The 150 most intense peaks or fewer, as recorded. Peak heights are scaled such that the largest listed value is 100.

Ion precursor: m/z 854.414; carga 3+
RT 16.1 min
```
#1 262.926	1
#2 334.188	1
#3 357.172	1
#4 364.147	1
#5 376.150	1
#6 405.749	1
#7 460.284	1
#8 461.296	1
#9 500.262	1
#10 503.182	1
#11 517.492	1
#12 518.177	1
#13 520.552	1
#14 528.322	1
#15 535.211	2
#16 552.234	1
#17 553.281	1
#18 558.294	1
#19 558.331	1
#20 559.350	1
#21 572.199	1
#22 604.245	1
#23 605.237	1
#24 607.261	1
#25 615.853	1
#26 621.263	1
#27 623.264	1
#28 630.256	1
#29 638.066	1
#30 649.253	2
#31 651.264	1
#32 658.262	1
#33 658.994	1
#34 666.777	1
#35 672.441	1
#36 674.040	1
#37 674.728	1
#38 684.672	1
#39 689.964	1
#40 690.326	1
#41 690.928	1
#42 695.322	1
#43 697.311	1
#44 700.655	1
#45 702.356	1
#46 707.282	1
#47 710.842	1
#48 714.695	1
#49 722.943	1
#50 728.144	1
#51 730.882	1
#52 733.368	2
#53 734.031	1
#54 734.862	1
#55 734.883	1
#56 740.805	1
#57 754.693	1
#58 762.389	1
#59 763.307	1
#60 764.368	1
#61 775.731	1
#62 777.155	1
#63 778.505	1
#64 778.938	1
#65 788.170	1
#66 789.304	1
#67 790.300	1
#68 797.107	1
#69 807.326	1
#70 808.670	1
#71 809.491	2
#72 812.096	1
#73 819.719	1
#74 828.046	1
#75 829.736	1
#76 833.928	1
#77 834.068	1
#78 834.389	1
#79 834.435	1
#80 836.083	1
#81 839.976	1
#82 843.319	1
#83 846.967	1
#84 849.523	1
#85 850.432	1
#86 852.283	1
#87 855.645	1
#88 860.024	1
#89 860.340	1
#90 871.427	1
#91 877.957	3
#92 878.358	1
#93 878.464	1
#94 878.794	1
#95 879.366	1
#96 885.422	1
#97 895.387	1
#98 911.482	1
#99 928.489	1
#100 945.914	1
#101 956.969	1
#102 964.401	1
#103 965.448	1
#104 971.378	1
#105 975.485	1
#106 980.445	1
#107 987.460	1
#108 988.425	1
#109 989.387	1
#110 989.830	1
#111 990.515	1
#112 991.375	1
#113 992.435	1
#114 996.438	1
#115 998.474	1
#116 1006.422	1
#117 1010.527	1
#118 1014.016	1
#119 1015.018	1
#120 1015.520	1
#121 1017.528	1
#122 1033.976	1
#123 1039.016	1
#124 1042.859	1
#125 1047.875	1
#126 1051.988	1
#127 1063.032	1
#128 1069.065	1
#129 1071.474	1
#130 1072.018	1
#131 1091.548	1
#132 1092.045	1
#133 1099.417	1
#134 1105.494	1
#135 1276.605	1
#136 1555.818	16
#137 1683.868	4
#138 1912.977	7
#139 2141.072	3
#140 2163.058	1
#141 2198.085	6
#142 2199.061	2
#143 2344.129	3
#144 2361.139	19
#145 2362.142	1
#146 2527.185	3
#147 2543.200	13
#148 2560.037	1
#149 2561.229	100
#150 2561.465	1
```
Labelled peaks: 460.28 (y4), 559.35 (y5 +V), 672.44 (y6 +L), 809.49 (y7 +H), 528.32 (y9^2+ +FV), 1555.82 (y14), 1683.87 (y15 +Q), 877.96 (y16^2+ +A), 928.49 (y17^2+ +T), 1912.98 (y18 +G), 1014.02 (y19^2+ +N), 2141.07 (y20 +N), 2198.09 (y21 +G), 733.37 (y21^3+), 2361.14 (y22 +Y), 364.15 (b3 +AEY), 535.21 (b5 +GN), 649.25 (b6 +N), 807.33 (b8 +GT), 878.36 (b9 +A), 1006.42 (b10 +Q), 833.93 (y15-17^2+), 2344.13 (y22-17), 789.30 (b8-18), 790.30 (b8-17), 860.34 (b9-18), 989.39 (b10-17), 621.26 (a6), 2561.23 (prec), 834.44 (y15-17^2+ isotope), 878.46 (y16^2+ isotope), 2362.14 (y22 isotope)
Proposed sequence: AEYGNNGTAQPNDSSFVHLVTALR [probable]
Modified residues: none
Elemental formula: C110H169N33O38
Calculated monoisotopic mass: 2560.2306 Da
Explained intensity: 71%
Peptide ends: one end was not made by the enzyme
Order not shown by the fragments: A1-E2, P11-S15, F16-V17, T21-R24

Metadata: Digestion of the proteins employed trypsin. Instrument = timsTOF Pro; fragmentation = CID.